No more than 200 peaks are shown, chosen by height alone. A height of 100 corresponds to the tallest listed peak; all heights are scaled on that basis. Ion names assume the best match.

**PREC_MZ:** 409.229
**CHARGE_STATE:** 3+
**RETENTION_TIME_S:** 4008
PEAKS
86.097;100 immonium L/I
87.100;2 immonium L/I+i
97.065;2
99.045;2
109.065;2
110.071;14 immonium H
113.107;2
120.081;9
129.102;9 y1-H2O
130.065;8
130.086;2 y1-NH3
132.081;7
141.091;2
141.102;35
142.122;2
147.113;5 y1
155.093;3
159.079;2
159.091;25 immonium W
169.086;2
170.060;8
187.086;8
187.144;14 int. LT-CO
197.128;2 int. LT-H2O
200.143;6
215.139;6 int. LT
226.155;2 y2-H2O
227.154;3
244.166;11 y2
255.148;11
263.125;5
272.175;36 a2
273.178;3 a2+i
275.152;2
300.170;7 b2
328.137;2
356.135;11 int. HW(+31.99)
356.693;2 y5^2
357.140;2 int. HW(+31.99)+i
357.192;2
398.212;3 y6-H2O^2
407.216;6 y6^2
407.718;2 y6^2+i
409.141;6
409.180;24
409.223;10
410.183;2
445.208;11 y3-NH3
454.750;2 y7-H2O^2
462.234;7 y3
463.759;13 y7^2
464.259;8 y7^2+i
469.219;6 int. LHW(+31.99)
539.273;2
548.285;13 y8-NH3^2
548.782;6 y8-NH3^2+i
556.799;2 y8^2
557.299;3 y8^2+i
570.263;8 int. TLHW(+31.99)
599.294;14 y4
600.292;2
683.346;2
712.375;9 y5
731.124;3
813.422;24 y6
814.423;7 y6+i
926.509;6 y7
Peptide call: LWLTLHW(+31.99)PK
Confidence: fairly confident, 90%
Modified residues: dioxidation on W7 | Calculated mass: 1224.6655 Da | Bonds covered: 8 of 8 | Source protein: Gem-associated protein 5 (Gemin5, Q8BX17) | Order taken from the database: none

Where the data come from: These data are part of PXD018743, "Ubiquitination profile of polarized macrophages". Derived from Mus musculus. Sample conditions: material: macrophages; treatment: vehicle (PBS); extract: K-ε-GG ubiquitin remnant peptide enrichment. Protein cleavage by trypsin. Fragment spectra were generated by HCD and measured on Q Exactive.